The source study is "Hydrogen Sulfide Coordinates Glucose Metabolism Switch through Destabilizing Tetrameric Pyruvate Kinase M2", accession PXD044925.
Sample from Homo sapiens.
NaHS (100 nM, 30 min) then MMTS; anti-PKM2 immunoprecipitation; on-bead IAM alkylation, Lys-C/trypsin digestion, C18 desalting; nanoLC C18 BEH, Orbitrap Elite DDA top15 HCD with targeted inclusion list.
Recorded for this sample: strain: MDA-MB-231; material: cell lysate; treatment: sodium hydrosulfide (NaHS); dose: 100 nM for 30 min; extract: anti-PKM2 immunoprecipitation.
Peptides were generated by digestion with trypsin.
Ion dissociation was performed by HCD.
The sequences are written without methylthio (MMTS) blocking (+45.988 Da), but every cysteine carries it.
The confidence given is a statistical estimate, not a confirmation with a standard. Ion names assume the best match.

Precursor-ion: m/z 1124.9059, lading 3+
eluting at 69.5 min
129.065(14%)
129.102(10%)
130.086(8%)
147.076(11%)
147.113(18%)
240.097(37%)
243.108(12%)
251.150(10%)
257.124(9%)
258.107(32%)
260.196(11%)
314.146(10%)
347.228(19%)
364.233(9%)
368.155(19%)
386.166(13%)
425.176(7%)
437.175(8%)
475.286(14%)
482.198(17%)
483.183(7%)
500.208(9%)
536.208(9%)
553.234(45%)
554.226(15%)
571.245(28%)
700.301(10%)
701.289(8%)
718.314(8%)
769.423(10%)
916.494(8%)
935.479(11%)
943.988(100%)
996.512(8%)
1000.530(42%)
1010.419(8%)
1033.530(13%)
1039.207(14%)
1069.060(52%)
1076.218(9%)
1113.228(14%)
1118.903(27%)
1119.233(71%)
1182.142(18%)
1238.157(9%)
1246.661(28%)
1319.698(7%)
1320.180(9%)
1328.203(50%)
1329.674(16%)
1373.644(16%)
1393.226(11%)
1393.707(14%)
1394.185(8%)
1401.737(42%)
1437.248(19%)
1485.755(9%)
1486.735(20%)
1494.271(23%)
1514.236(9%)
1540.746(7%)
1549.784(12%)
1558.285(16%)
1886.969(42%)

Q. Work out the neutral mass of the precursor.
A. Multiplying (m/z − 1.00728) by 3 gives a neutral mass of 3371.696 Da.

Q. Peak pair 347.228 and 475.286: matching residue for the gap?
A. Here the gap is 128.058, a match for glutamine (Q) with its residue mass of 128.059.

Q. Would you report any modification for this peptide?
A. No modification to report.

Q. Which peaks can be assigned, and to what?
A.
147.113,y1
260.196,y2
347.228,y3
475.286,y4
1319.698,y11
1886.969,y16
943.988,y16++
1000.530,y17++
1069.060,y18++
1182.142,y20++
1246.661,y21++
1328.203,y22++
1401.737,y23++
1437.248,y24++
1494.271,y25++
996.512,y25+++
1558.285,y26++
1039.207,y26+++
258.107,b2
386.166,b3
500.208,b4
571.245,b5
718.314,b6
1010.419,b8
1373.644,b11
1486.735,b12
129.102,y1-H2O
130.086,y1-NH3
935.479,y16-NH3++
1238.157,y21-NH3++
1393.226,y23-NH3++
1485.755,y25-NH3++
1549.784,y26-NH3++
240.097,b2-H2O
368.155,b3-H2O
482.198,b4-H2O
483.183,b4-NH3
553.234,b5-H2O
700.301,b6-H2O
701.289,b6-NH3
1118.903,precursor-H2O+++
1119.233,precursor-NH3+++
243.108,internal QN
251.150,internal LH
257.124,internal QQ
314.146,internal QNA
364.233,internal ILH

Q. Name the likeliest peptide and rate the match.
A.
#1 EQQNAFYEILHLPNLNEEQRNGFIQSLK 0.99